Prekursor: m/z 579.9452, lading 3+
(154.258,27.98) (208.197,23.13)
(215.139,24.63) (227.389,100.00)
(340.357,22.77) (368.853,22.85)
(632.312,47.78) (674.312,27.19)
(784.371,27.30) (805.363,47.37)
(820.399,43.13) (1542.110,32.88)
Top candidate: KGEMLDMISTGNGQTR
Probability: 90%
Molecular formula: C69H120N22O26S2
Calculated monoisotopic mass: 1736.8186 Da
Precursor error: -2.7 ppm
Bond coverage: 4 of 15
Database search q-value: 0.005
Protein: Large ribosomal subunit assembly factor BipA (bipA, A0A0H2ZQ39)
Protein positions: 428-443
Organism: Streptococcus pneumoniae
Stretches of unproven order: K1-D6, S9-T10, G11-R16
Assigned peaks: 632.312 (y6+) | 674.312 (b6+) | 805.363 (b7+) | 820.399 (y8+)

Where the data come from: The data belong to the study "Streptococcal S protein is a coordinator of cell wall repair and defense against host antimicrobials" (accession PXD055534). Source organism: Streptococcus pneumoniae D39. Protease used: trypsin. Mass spectrometer: Orbitrap Exploris 480.